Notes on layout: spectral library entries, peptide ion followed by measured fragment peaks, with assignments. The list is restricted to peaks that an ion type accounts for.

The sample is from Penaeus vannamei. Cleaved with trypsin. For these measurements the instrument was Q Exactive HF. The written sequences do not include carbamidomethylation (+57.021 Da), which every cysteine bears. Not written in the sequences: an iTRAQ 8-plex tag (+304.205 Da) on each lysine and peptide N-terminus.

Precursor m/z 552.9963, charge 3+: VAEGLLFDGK
661.379=999 [b(4)]
774.465=898 [b(5)]
451.313=873 [y(1)]
508.338=727 [y(2)]
623.365=584 [y(3)]
404.279=417 [b(1)]
770.434=365 [y(4)]
887.548=273 [b(6)]
746.471=218 [a(5)]
475.317=188 [b(2)]
604.361=146 [b(3)]
235.107=105 [internal FD-CO]
263.103=96 [internal FD]
883.518=68 [y(5)]
258.108=61 [internal AEG]
102.055=60 [immonium E]
606.342=56 [y(3)-NH3]
376.284=45 [a(1)]
Confidence: almost certain, 99%

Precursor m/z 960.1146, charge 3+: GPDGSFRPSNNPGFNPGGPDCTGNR
607.261=999 [y(5)]
362.231=817 [b(1)]
1030.435=685 [y(10)]
1153.017=662 [y(22)++]
175.119=443 [y(1)]
574.311=443 [b(3)]
1144.490=287 [y(11)]
924.946=276 [b(15)++]
717.348=236 [b(11)++]
1445.621=220 [y(14)]
1259.058=198 [y(24)++]
515.720=186 [y(10)++]
933.381=179 [y(9)]
954.440=167 [precursor-NH3+++]
876.360=160 [y(8)]
305.209=158 [intact tag]
1013.416=128 [y(10)-NH3]
794.397=120 [b(13)++]
590.232=109 [y(5)-NH3]
112.087=108 [immonium R-NH3]
819.338=107 [y(7)]
212.102=94 [internal PGG]
346.181=90 [y(3)]
Confidence: almost certain, 99%

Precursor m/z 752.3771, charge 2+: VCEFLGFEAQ
147.077=999 [y(1)]
218.114=528 [y(2)]
1010.528=521 [b(6)]
840.424=518 [b(4)]
130.050=487 [y(1)-NH3]
404.280=464 [b(1)]
693.354=389 [b(3)]
953.508=293 [b(5)]
201.087=199 [y(2)-NH3]
177.103=195 [internal GF-CO]
205.098=166 [internal GF]
812.427=121 [a(4)]
1286.644=120 [b(8)]
1157.597=118 [b(7)]
564.314=114 [b(2)]
277.119=102 [internal EF]
102.056=93 [immonium E]
334.140=89 [internal GFE]
1129.602=88 [a(7)]
305.211=87 [intact tag]
665.354=58 [a(3)]
329.145=57 [y(3)-H2O]
376.286=52 [a(1)]
437.151=41 [internal CEF]
101.072=37 [immonium Q]
348.156=37 [internal FEA]
200.104=35 [y(2)-H2O]
405.177=34 [internal GFEA]
536.313=34 [a(2)]
318.183=29 [internal FLG]
290.081=28 [internal CE]
249.124=28 [internal EF-CO]
447.228=25 [internal EFLG]
822.415=22 [b(4)-H2O]
Confidence: almost certain, 99%

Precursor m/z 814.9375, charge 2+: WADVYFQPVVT
939.486=999 [b(5)]
776.421=870 [b(4)]
677.352=841 [b(3)]
136.075=825 [immonium Y]
1214.601=414 [b(7)]
1086.547=284 [b(6)]
219.133=252 [y(2)]
491.287=243 [b(1)]
101.071=174 [immonium Q]
201.123=143 [y(2)-H2O]
835.443=142 [y(7)-H2O]
415.255=140 [y(4)]
Confidence: almost certain, 99%